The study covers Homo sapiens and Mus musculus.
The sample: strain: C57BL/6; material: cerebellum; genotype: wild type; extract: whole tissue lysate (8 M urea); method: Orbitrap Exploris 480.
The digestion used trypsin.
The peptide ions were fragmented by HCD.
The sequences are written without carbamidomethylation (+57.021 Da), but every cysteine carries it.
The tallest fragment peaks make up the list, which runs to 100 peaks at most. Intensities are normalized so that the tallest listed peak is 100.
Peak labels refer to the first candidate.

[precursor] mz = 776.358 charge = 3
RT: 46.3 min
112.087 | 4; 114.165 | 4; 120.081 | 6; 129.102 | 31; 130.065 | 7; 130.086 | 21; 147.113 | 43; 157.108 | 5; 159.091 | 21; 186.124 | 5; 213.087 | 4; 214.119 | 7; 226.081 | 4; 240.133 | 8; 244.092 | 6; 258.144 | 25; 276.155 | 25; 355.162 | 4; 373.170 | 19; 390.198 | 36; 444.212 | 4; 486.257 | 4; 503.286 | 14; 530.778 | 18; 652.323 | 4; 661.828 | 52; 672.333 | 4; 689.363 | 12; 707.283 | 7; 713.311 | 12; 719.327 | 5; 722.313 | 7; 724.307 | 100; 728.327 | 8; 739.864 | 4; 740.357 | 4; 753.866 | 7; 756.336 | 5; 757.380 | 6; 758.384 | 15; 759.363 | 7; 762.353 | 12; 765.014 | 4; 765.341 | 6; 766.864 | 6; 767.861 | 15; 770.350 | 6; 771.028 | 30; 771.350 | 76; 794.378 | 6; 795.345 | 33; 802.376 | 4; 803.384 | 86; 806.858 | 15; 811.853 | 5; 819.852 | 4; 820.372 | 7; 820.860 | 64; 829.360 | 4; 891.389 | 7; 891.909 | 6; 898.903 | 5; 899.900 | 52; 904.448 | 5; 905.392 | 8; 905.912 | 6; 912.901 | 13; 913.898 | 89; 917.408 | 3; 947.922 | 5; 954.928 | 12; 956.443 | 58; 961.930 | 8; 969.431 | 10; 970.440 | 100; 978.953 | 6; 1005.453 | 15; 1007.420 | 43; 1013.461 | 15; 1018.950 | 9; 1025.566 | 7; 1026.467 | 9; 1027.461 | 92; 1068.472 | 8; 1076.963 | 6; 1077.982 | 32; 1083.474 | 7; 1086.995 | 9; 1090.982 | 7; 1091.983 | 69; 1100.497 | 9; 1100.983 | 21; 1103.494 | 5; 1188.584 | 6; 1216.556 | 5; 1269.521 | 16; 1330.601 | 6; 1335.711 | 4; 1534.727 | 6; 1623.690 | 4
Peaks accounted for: 147.113 is y1 +K | 276.155 is y2 +E | 390.198 is y3 +N | 503.286 is y4 +L | 689.363 is y5 +W | 904.448 is y7 +SQ | 530.778 is y8^2 +R | 661.828 is y10^2 +FD | 1534.727 is y12 +PD | 767.861 is y12^2 | 803.384 is y13^2 +A | 819.852 is b14^2 | 912.901 is b15^2 +W | 969.431 is b16^2 +L | 1026.467 is b17^2 +N | 1090.982 is b18^2 +E | 129.102 is y1-H2O | 130.086 is y1-NH3 | 258.144 is y2-H2O | 373.170 is y3-NH3 | 486.257 is y4-NH3 | 672.333 is y5-NH3 | 444.212 is y7-NH3^2 | 759.363 is y12-NH3^2 | 794.378 is y13-H2O^2 | 1076.963 is y18-H2O^2 | 770.350 is precursor-H2O^3 | 244.092 is GDA internal | 112.087 is R-NH3 immonium | 120.081 is F immonium | 159.091 is W immonium
Interpretation: RYT(-h2o)M(ox)GDAPDFDRSQWLNEK
Assignment confidence: 0.60
Close rivals: RYTM(ox)GD(-h2o)APDFDRSQWLNEK, probability 0.25
Too few site-determining ions to place the modification firmly.
Observed mass: 2326.052 Da